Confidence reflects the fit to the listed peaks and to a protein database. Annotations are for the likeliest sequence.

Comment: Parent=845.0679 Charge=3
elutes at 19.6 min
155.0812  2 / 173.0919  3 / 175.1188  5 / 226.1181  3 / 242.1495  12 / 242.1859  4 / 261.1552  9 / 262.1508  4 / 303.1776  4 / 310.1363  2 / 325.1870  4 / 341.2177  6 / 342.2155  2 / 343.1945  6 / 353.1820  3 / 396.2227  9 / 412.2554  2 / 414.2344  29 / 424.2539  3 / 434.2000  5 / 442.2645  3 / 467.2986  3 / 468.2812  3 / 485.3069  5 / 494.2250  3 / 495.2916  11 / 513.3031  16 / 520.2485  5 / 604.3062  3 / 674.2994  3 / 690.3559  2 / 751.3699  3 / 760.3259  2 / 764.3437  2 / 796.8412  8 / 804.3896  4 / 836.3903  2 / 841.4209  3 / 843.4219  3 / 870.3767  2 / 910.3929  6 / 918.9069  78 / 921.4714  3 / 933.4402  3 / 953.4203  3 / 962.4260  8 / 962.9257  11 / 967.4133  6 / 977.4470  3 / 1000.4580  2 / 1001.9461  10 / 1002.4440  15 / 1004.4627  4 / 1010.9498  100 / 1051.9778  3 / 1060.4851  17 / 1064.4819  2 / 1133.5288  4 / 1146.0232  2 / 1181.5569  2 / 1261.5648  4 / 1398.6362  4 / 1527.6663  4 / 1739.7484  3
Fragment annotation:
- 175.1188: y1 +R
- 520.2485: y5
- 690.3559: y7 +AV
- 804.3896: y8 +N
- 933.4402: y9 +E
- 1004.4627: y10 +A
- 1133.5288: y11 +E
- 1261.5648: y12 +Q
- 1398.6362: y13 +H
- 1527.6663: y14 +E
- 764.3437: y14^2
- 1739.7484: y16 +PD
- 870.3767: y16^2
- 918.9069: y17^2 +P
- 962.4260: y18^2 +S
- 1010.9498: y19^2 +P
- 1060.4851: y20^2 +V
- 173.0919: b2 +AT
- 414.2344: b4 +AK[Acetyl]
- 513.3031: b5 +V
- 494.2250: y10-17^2
- 910.3929: y17-17^2
- 953.4203: y18-18^2
- 1001.9461: y19-18^2
- 1002.4440: y19-17^2
- 1051.9778: y20-17^2
- 155.0812: b2-18
- 226.1181: b3-18
- 396.2227: b4-18
- 495.2916: b5-18
- 485.3069: a5
- 242.1495: internal AK[Acetyl]
- 325.1870: internal TAK[Acetyl]-18
- 341.2177: internal AK[Acetyl]V
- 343.1945: internal TAK[Acetyl]
- 442.2645: internal TAK[Acetyl]V
- 962.9257: y18^2 13C
Proposed sequence: ATAK[Acetyl]VPSPPDEHQEAENAVSSGNR, 0.60; alternatively [Acetyl]-ATAKVPSPPDEHQEAENAVSSGNR, 0.35
The site of the modification is ambiguous.
Protein match: Nucleolar and spindle-associated protein 1 (NUSAP1, Q9BXS6); Position in protein: 129-152; Organism: Homo sapiens; Neutral mass: 2532.182 Da

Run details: The sample was taken from Homo sapiens. A COFRADIC protocol is applied to enrich ubiquitinated peptides from a native human Jurkat cell lysate and map endogenous ubiquitination sites without tagged ubiquitin or remnant antibodies. A single lysate was processed and its COFRADIC fractions were analysed separately by LC-MS/MS. Cleaved with trypsin. Fragmentation was done with HCD.